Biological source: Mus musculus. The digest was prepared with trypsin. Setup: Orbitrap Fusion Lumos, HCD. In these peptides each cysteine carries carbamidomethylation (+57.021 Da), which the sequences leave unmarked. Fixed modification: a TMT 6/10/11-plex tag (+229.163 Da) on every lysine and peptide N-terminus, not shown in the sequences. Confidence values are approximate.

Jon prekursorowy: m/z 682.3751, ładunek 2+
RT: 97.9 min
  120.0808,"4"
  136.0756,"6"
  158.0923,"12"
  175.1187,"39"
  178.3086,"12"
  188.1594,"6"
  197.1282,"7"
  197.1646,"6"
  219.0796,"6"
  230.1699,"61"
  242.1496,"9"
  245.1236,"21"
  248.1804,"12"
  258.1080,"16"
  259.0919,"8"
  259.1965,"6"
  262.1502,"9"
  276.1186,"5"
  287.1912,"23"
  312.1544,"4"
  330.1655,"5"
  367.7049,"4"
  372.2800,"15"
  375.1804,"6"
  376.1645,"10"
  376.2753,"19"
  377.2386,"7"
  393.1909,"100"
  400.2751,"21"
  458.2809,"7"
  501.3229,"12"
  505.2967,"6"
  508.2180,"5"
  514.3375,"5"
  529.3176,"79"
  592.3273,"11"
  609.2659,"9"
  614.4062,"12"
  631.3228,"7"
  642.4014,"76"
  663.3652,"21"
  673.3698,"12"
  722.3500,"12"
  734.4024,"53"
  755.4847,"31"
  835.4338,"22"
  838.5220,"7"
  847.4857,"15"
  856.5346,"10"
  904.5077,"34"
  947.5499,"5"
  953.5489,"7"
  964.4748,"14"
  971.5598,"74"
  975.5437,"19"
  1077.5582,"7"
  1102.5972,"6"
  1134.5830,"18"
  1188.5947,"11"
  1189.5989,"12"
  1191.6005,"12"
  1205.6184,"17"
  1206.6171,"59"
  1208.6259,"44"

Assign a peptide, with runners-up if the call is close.
* GLEILTDMSR 99%

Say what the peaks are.
y3 = 393.19 | b3 = 529.32 | b4 = 642.40 | b7 = 971.56 | tag ion = 230.17 | y1 = 175.12 | b5 = 755.48 | b1 = 287.19 | y7 = 835.43 | y2-NH3 = 245.12 | b2 = 400.28 | a2 = 372.28 | y8 = 964.47 | a3 = 501.32 | a4 = 614.41 | y6 = 722.35 | precursor-H2O++ = 673.37 | y1-NH3 = 158.09 | y3-NH3 = 376.16 | b6 = 856.53 | y2 = 262.15 | y5 = 609.27 | b7-H2O = 953.55 | y9 = 1077.56 | b6-H2O = 838.52 | b8 = 1102.60 | a1 = 259.20 | int. MS = 219.08 | y3-H2O = 375.18 | y4 = 508.22 | int. LTD = 330.17 | int. LTD-H2O = 312.15